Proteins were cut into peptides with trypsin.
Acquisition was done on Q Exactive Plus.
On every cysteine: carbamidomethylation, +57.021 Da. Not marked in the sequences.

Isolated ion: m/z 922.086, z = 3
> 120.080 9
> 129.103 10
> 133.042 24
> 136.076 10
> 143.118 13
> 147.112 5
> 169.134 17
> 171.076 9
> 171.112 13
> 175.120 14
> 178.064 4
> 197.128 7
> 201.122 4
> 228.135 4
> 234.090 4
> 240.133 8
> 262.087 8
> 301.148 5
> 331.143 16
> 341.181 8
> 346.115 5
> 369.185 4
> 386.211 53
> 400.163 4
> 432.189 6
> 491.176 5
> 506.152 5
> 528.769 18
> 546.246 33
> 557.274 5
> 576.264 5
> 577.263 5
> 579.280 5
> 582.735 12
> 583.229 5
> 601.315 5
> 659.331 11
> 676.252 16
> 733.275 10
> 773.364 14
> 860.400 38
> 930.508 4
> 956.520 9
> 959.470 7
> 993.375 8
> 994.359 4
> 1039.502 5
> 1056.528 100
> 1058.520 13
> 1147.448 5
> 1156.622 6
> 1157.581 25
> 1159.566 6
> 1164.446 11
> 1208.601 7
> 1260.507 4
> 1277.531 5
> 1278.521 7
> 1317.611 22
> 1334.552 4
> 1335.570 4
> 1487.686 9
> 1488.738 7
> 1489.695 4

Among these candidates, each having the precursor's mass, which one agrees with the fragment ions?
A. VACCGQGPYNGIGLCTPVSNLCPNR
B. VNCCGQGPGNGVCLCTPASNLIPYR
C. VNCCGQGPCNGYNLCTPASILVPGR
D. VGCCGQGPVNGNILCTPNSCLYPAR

Option A. b and y ion matches: 22 for A, 1 for B, 1 for C and 1 for D.

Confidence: confident
Peak assignments: 175.120 y1, 386.211 y3, 546.246 y4, 659.331 y5, 773.364 y6, 860.400 y7, 959.470 y8, 1056.528 y9, 528.769 y9++, 1157.581 y10, 579.280 y10++, 1317.611 y11, 1487.686 y13, 171.112 b2, 331.143 b3, 491.176 b4, 676.252 b6, 733.275 b7, 993.375 b9, 1164.446 b11, 1277.531 b12, 1334.552 b13, 369.185 y3-NH3, 1039.502 y9-NH3, 1147.448 b11-NH3, 1260.507 b12-NH3, 143.118 a2, 169.134 PV-CO internal, 197.128 PV internal, 228.135 NL internal, 234.090 CT-CO internal, 262.087 CT internal, 301.148 VSN internal, 346.115 CGQ internal, 432.189 GPYN internal, 133.042 imm(C(cam)), 136.076 imm(Y)